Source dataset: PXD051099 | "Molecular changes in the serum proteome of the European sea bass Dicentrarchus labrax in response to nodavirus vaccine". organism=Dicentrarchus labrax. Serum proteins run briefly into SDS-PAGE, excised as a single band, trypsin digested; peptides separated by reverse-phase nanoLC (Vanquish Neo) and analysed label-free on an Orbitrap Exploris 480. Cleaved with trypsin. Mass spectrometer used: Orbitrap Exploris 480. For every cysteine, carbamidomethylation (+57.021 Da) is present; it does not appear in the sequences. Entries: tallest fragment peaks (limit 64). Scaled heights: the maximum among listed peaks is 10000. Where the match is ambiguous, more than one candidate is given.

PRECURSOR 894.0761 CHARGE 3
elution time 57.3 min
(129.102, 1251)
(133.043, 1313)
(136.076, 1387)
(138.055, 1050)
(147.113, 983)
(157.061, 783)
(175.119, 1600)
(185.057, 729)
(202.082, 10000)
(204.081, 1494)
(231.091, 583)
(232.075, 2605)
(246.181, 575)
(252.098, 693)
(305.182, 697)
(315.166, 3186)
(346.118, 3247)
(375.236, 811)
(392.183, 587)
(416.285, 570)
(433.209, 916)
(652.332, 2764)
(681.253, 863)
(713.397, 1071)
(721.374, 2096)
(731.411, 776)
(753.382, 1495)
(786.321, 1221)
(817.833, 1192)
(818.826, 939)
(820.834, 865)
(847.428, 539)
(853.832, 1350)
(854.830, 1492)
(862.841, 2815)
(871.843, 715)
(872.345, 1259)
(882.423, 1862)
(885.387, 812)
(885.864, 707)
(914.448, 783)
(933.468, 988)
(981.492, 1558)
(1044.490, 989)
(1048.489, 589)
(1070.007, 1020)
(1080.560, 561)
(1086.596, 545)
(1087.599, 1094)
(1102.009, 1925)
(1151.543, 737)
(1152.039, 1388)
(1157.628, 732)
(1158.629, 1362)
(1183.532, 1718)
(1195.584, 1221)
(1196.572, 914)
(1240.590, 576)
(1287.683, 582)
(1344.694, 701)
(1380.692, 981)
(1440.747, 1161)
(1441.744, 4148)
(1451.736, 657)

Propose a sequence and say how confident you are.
{"SNLYDMEASM(ox)AAGKDVVETPSYSAK": "90%", "SNLYDM(ox)EASMAAGKDVVETPSYSAK": "10%"}

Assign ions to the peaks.
  129.102 y1-H2O
  136.076 Imm-Y
  147.113 y1
  185.057 b2-NH3
  202.082 b2
  305.182 y3
  315.166 b3
  392.183 internal-LYD
  652.332 y6
  753.382 y7
  882.423 y8
  914.448 y18 2+
  981.492 y9
  1044.490 y20 2+
  1070.007 y21-CH4SO 2+
  1080.560 y10
  1102.009 y21 2+
  1183.532 y22 2+
  1195.584 y11
  1380.692 y13
  1451.736 y14
Probable second peptide in the scan: CANPGEASSYYAVAVVK [z=2] - b2 232.075, y2 246.181, b3 346.118, y4 416.285, y11 1157.628, y14 1440.747